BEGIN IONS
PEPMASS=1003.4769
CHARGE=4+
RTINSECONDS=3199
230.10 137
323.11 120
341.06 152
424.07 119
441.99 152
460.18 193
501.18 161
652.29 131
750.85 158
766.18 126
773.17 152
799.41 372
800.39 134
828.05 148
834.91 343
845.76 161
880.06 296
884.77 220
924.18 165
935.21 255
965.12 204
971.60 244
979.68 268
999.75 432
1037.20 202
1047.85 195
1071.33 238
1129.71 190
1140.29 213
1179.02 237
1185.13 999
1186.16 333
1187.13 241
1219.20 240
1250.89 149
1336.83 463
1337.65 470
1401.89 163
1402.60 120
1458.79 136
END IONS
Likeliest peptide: ETQTPILAQNNEGDEDEEETVAPKAVTVQEEDKPEK (fairly high, 90%)
PTMs: none; Elemental formula: C167H268N44O70; Precursor mass error: +0.5 ppm; Intensity explained: 32%; Bond coverage: 10 of 35; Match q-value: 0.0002; Measured neutral mass: 4009.878 Da
Fragment matches: {"341.06": "b3-H2O", "460.18": "b4", "501.18": "y4", "652.29": "b6-H2O", "750.85": "y13 2+", "799.41": "y14 2+", "834.91": "y15 2+", "884.77": "y16 2+", "935.21": "y17 2+", "999.75": "y18 2+", "1250.89": "y22 2+", "1336.83": "y24 2+"}

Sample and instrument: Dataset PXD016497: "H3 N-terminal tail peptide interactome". The biological source of the sample is Xenopus laevis. Protease: trypsin. Measured on Orbitrap Fusion (HCD). Fragment masses are of low resolution, good to about 0.5 m/z.